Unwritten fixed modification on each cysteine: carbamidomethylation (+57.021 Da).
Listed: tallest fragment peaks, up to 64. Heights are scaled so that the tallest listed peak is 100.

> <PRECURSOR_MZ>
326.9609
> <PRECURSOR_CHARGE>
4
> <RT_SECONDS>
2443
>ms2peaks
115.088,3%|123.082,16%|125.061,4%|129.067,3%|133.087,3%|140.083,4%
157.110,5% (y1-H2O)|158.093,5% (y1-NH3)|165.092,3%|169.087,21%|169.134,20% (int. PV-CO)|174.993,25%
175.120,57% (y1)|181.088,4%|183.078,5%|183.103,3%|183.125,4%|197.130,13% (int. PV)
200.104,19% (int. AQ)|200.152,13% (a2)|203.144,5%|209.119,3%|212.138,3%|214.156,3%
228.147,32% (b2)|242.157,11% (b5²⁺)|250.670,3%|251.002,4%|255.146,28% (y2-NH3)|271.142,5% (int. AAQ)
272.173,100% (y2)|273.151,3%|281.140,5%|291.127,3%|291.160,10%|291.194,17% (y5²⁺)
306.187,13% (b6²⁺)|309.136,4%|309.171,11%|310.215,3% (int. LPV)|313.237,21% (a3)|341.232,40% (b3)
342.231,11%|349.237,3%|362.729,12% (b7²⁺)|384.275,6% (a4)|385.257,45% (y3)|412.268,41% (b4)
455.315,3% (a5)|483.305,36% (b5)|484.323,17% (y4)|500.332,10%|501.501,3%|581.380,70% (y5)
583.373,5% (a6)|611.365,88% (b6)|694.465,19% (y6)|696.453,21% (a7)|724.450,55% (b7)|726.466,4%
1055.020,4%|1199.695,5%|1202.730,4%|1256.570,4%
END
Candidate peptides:
1. RALAAQLPVLPR	0.99
Modified residues: none
Elemental formula: C59H105N19O14
Calculated mass: 1303.8088 Da
Precursor mass error: +4.3 ppm
Protein: Oxaloacetate tautomerase FAHD2A, mitochondrial (FAHD2A, Q96GK7)
Protein positions: 82-93
Organism: Homo sapiens
Order taken from the database: R1-A2

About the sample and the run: The sample is from Homo sapiens. Protease for the digest: trypsin. Fragmentation type: HCD.